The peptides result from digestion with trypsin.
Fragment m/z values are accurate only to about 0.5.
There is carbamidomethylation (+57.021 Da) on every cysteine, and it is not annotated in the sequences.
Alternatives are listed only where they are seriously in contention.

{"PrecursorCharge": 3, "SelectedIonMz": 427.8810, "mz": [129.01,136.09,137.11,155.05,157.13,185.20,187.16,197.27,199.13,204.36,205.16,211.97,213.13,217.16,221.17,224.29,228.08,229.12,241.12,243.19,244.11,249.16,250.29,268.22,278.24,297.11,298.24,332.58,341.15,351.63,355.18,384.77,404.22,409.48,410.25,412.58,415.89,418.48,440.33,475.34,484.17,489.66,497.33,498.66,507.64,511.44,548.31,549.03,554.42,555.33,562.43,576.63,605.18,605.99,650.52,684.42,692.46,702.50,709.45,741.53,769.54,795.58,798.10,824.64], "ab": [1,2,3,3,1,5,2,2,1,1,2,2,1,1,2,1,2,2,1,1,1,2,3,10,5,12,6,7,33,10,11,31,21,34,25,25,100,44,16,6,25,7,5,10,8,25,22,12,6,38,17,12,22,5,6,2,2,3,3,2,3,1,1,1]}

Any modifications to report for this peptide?
Yes, it carries a heavy SILAC label on K4 and a heavy SILAC label on K11.

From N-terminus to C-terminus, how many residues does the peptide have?
Peptide length = 11 residues.

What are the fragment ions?
ion	m/z
y1-H2O	137.11
y1	155.05
y2-H2O	250.29
y2	268.22
y5++	278.24
b3-H2O	297.11
y6++	351.63
b6-H2O++	355.18
y7++	415.89
y4	440.33
y8-H2O++	475.34
y8++	484.17
b9-H2O++	498.66
b9++	507.64
y9++	548.31
y5	555.33
y10++	576.63
y6	702.50
b6-H2O	709.45

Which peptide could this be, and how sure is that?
{"EGQK[+8.0142]EFDGDIK[+8.0142]": "99%"}

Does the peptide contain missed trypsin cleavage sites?
Zero missed sites.

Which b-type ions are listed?
b9.

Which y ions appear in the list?
y1, y2, y4, y5, y6, y7, y8, y9 and y10.